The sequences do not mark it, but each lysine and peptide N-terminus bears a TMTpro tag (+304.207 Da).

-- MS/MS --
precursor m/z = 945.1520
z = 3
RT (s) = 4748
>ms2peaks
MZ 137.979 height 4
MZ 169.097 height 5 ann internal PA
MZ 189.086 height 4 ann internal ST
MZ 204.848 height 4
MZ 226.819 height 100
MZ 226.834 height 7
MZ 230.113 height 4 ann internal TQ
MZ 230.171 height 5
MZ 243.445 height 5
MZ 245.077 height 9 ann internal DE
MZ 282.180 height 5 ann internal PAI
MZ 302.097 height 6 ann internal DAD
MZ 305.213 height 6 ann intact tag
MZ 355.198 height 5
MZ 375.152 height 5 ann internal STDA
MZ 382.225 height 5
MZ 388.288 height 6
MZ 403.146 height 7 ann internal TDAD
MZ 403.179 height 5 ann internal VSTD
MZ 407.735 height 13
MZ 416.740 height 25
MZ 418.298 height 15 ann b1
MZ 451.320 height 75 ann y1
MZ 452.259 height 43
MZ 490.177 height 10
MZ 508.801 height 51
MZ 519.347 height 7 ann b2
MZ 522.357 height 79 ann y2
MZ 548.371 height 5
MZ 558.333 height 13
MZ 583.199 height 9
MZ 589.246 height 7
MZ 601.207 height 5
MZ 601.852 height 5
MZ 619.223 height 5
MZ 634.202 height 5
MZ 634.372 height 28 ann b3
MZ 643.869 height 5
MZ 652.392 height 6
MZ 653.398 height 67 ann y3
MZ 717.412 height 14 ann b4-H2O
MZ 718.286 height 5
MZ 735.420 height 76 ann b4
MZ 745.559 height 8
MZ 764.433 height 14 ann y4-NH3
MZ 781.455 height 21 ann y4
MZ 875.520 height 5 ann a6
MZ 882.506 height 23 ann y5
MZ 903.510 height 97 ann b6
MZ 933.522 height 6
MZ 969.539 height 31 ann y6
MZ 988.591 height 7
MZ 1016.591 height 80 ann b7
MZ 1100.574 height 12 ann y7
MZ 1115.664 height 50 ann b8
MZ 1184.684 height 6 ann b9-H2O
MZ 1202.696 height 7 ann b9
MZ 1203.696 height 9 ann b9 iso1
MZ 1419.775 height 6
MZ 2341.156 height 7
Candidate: LTDTPAIVSTDADEMSTQMAK
Estimated confidence: 99%
Elemental formula: C107[13C]14H203N25[15N]4O43S2
Mass error: -1.4 ppm
Cleavages seen: 15 of 20
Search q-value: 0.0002
Observed mass: 2832.434 Da

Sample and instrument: Proteins were digested with trypsin. Data acquired on Orbitrap Fusion Lumos.